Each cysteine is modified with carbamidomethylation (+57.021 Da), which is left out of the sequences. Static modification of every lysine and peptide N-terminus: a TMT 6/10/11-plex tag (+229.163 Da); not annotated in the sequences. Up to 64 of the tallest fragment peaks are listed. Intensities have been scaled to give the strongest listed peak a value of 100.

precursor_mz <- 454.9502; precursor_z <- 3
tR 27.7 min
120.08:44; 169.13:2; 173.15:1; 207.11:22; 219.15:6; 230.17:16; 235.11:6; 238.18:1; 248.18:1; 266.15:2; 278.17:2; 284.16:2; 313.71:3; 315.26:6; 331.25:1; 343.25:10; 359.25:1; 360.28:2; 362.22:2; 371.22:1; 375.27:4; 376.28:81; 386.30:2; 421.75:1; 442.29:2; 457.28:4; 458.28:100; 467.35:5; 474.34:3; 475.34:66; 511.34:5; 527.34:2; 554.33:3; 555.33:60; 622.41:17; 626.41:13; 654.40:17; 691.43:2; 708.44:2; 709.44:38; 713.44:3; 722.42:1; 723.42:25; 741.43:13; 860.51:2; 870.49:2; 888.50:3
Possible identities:
1) LDPVSFVK, probability 99%
Elemental formula: C59[13C]8H109N11[15N]2O16
Calculated mass: 1361.8324 Da
Cleavages seen: 7 of 7
Species: Chaetomium thermophilum
Neutral mass: 1361.829 Da
Assigned peaks:
- 458.28: b2+
- 376.28: y1+
- 475.34: y2+
- 555.33: b3+
- 120.08: imm F
- 709.44: y4+
- 723.42: b5-H2O+
- 207.11: internal-SF-CO
- 654.40: b4+
- 622.41: y3+
- 230.17: whole tag
- 741.43: b5+
- 626.41: a4+
- 343.25: b1+
- 315.26: a1+
- 235.11: internal-SF
- 713.44: a5+
- 888.50: b6+
- 691.43: y4-H2O+
- 860.51: a6+
- 266.15: internal-PVS-H2O
- 870.49: b6-H2O+
- 284.16: internal-PVS
- 527.34: a3+
- 359.25: y1-NH3+
- 238.18: y2++

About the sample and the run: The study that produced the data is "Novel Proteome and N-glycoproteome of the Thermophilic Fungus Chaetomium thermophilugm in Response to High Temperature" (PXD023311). This one is from Thermochaetoides thermophila. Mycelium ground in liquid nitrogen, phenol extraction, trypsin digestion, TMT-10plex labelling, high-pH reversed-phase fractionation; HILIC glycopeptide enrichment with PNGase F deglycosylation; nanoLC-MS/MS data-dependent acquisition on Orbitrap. Recorded for this sample: strain: CGMCC 3.17990; material: mycelium; medium: CCM medium; time: 3 days growth; temperature: 30, 50 and 55 °C mixed in one TMT set; fraction: 15. Digested with trypsin. The spectra come from Q Exactive Plus, and fragmentation was by HCD.